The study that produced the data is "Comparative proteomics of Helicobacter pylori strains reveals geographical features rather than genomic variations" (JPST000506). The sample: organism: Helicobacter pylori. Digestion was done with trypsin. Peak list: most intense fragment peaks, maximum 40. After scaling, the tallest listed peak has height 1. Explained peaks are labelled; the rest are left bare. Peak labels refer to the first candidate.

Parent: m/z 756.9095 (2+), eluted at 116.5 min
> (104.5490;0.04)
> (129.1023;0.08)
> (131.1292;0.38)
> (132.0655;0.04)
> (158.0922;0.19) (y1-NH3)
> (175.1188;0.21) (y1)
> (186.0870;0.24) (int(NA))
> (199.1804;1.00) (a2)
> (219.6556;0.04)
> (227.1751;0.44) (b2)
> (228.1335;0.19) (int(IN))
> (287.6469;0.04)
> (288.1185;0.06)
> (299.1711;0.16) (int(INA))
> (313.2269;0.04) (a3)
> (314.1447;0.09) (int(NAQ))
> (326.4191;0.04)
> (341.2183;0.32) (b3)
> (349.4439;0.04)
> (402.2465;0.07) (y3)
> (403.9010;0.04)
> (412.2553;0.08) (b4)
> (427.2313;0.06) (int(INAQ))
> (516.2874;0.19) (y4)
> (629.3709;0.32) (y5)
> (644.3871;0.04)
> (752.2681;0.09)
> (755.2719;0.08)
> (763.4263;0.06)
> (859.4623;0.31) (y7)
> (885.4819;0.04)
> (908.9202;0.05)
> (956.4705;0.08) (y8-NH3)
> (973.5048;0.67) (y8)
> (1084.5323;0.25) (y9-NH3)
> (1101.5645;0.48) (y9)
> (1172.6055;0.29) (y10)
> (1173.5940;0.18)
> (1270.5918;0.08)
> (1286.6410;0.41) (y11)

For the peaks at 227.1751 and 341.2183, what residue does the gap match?
They sit 114.0432 apart, and that matches asparagine (N) (residue mass 114.0429).

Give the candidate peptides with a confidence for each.
IINAQNTEINNLR (99%)

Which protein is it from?
Tat pathway signal sequence domain protein (AA973_02775, A0A1A9H8K6, Helicobacter pylori), residues 41 to 53.

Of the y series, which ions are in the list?
y1, y3, y4, y5, y7, y8, y9, y10 and y11.